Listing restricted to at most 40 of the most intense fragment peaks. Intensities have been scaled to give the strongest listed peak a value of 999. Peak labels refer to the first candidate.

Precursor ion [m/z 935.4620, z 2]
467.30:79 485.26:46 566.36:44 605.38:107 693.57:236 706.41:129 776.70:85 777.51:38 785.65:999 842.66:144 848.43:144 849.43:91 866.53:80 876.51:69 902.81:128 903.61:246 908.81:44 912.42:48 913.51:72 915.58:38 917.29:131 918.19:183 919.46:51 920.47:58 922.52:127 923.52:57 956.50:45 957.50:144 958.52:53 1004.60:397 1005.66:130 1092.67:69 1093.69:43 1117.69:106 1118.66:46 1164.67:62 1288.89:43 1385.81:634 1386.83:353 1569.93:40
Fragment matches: 605.38: y5, 706.41: y6 +T, 876.51: y8 +GL, 1004.60: y10 +AG, 1117.69: y11 +I, 1288.89: y13 +GN, 1385.81: y14 +P, 693.57: y14 2+, 1569.93: y16 +PS, 785.65: y16 2+, 842.66: y17 2+ +N, 485.26: b5, 866.53: b9, 1164.67: b13, 915.58: y9-H2O, 776.70: y16-H2O 2+, 467.30: b5-H2O, 848.43: b9-H2O, 919.46: b10-H2O, 920.47: b10-NH3, 1005.66: y10 iso1, 1118.66: y11 iso1, 1386.83: y14 iso1
Proposed sequence: EGNPSPGNIAGGLTSLEEK, probability 0.99
PTMs: none
Molecular formula: C78H128N22O31
Theoretical neutral mass: 1868.9116 Da
Mass error: -1.1 ppm
Cleavages seen: 9 of 18
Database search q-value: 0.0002
Observed mass: 1868.909 Da
Residues whose order the peaks leave open: E1-G2, P4-S5, G7-N8, A10-G11, G12-L13, S15-K19

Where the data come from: The analysed material came from Clostridioides difficile 630. Experimental condition: strain: 630Δerm; material: cells; extract: cytosolic protein fraction; medium: brain heart infusion (BHI) complex medium; time: late exponential phase; internal standard: 15N-labelled cells grown on 15N-CDCM. Proteins were cut into peptides with trypsin. Instrument = LTQ Orbitrap Velos; fragmentation = CID. Fragment tolerance: 0.5 m/z.